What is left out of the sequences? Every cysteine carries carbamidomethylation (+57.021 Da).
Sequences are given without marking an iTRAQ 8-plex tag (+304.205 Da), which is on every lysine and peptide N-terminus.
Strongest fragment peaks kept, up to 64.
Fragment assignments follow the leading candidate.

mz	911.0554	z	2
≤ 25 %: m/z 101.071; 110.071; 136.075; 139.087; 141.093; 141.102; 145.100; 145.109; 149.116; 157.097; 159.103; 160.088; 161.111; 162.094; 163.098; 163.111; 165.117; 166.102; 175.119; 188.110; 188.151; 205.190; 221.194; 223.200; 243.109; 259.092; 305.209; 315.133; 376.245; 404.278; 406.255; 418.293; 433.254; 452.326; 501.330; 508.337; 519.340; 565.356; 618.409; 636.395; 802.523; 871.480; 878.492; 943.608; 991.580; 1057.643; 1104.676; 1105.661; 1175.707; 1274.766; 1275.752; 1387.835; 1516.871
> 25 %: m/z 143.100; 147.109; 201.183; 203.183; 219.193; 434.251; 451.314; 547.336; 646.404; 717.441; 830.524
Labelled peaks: {"imm Q": 101.07, "NQ internal": 243.11, "intact tag": 305.21, "a(1)": 406.26, "b(1)": 434.25, "y(1)": 451.31, "y(2)": 508.34, "a(2)": 519.34, "b(2)": 547.34, "y(3)": 565.36, "a(3)": 618.41, "y(4)": 636.40, "b(3)": 646.40, "b(4)": 717.44, "b(5)": 830.52, "y(6)": 878.49, "b(6)": 943.61, "y(7)": 991.58, "b(7)": 1057.64, "y(8)": 1104.68, "y(9)": 1175.71, "y(10)": 1274.77, "y(11)": 1387.84}
Matches:
- EIVALINQAGGK	confident
Chemical formula: C67[13C]14H141N21[15N]2O23 | Calculated monoisotopic mass: 1820.0981 Da | Precursor mass error: -1.0 ppm | Protein match: Acetylglutamate kinase (argB, B0JHB1) | Taxon: Microcystis aeruginosa | Precursor neutral mass: 1820.096 Da | Residues the ladder does not order: none

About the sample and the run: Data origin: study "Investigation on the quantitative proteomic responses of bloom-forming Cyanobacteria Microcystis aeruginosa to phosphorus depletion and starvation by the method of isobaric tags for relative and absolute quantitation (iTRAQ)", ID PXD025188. Species: Microcystis aeruginosa. Conditions of this sample: strain: FACHB-905; material: cells; medium: BG-11 with varied phosphorus; time: 7 days; mixed conditions: phosphorus 5.4 mg/L (2 replicates), 0.054 mg/L (3 replicates), 0 mg/L (3 replicates); fraction: SCX fraction 6. Proteins were subjected to digestion with trypsin. The fragmentation method was HCD, and the measurements were made on Q Exactive HF.